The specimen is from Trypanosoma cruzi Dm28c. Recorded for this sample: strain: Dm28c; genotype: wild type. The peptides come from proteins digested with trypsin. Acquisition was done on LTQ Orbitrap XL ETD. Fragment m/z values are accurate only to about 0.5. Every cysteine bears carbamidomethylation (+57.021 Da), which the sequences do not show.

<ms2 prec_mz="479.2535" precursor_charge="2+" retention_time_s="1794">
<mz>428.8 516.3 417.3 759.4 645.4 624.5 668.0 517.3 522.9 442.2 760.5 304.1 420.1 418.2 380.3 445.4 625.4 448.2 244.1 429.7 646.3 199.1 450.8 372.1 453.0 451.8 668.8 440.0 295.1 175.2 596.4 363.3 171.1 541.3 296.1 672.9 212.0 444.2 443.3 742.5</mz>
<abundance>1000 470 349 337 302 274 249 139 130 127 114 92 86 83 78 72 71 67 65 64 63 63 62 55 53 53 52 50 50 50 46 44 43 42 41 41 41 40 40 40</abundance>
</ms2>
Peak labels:
m/z 171.1: a_2
m/z 175.2: y_1
m/z 199.1: b_2
m/z 295.1: b_3-18
m/z 304.1: y_2
m/z 380.3: y_6^2
m/z 417.3: y_3
m/z 418.2: y_3 iso1
m/z 428.8: y_7^2
m/z 442.2: b_4
m/z 443.3: b_4 iso1
m/z 516.3: y_4
m/z 517.3: y_4 iso1
m/z 541.3: b_5
m/z 645.4: y_5
m/z 646.3: y_5 iso1
m/z 759.4: y_6
m/z 760.5: y_6 iso1
Sequence: TPNEVIER (confident, 99%)
Precursor error: -0.3 ppm
Share of listed intensity explained: 67%
Bonds covered: 7 of 7